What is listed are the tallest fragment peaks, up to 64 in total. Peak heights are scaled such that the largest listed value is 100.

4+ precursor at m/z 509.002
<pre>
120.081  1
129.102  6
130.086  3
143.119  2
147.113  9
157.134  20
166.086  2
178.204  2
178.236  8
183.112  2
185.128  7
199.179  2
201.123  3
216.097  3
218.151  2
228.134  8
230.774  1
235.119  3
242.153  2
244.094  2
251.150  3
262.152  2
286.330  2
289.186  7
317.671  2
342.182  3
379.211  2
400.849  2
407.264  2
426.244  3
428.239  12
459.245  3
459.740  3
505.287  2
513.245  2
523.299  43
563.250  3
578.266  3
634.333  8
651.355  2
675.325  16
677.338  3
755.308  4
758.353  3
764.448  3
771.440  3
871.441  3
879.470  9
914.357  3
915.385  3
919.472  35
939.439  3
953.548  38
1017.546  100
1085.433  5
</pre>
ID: ALLHQC(cam)TDSQDLQPHAAK
Match confidence: 0.99
Theoretical neutral mass: 2031.9796 Da
Backbone bonds with an ion: 10 of 17
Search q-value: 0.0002
Measured neutral mass: 2031.979 Da
Residues the ladder does not order: A1-L2, L3-D8, S9-Q10
Annotated peaks:
523.30: y5+
157.13: a2+
147.11: y1+
879.47: y8+
634.33: y6-NH3+
289.19: y3+
185.13: b2+
129.10: y1-H2O+
201.12: y2-NH3+
426.24: y4+
764.45: y7+
939.44: b8+
130.09: y1-NH3+
317.67: y6-NH3++
262.15: y5++
651.36: y6+
379.21: internal-LHQ
218.15: y2+

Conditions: Species listed for the study: Spodoptera frugiperda and Trichoplusia ni. Protease for the digest: trypsin. Fragments with a clear isotope pattern were recalculated as singly charged ions.